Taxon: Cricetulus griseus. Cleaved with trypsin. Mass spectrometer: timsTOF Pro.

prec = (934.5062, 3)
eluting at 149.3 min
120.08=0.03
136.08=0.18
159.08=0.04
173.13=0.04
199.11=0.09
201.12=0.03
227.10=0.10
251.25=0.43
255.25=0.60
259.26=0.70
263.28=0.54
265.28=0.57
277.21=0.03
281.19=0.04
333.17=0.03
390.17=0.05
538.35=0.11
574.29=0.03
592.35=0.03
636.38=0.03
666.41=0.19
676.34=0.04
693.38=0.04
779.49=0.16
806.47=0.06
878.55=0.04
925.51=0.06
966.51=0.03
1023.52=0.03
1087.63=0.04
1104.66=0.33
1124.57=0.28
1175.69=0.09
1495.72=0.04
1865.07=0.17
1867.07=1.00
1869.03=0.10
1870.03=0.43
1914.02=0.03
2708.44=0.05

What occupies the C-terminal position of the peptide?
The residue is lysine (K).

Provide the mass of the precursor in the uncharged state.
Evaluating 3 × (m/z − 1.00728) gives 2800.497 Da.

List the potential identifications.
{"(+304.21)-TWTLC(+57.02)GTPEYLAPEVIQSK(+304.21)": "99%"}

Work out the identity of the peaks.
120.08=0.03 unassigned
136.08=0.18 imm Y
159.08=0.04 unassigned
173.13=0.04 unassigned
199.11=0.09 unassigned
201.12=0.03 unassigned
227.10=0.10 unassigned
251.25=0.43 unassigned
255.25=0.60 unassigned
259.26=0.70 unassigned
263.28=0.54 unassigned
265.28=0.57 unassigned
277.21=0.03 unassigned
281.19=0.04 unassigned
333.17=0.03 unassigned
390.17=0.05 int(PEY)
538.35=0.11 y2
574.29=0.03 unassigned
592.35=0.03 b2
636.38=0.03 y9-NH3++
666.41=0.19 y3
676.34=0.04 unassigned
693.38=0.04 b3
779.49=0.16 y4
806.47=0.06 b4
878.55=0.04 y5
925.51=0.06 unassigned
966.51=0.03 b5
1023.52=0.03 b6
1087.63=0.04 y7-NH3
1104.66=0.33 y7
1124.57=0.28 b7
1175.69=0.09 y8
1495.72=0.04 b10-H2O
1865.07=0.17 unassigned
1867.07=1.00 unassigned
1869.03=0.10 unassigned
1870.03=0.43 unassigned
1914.02=0.03 unassigned
2708.44=0.05 unassigned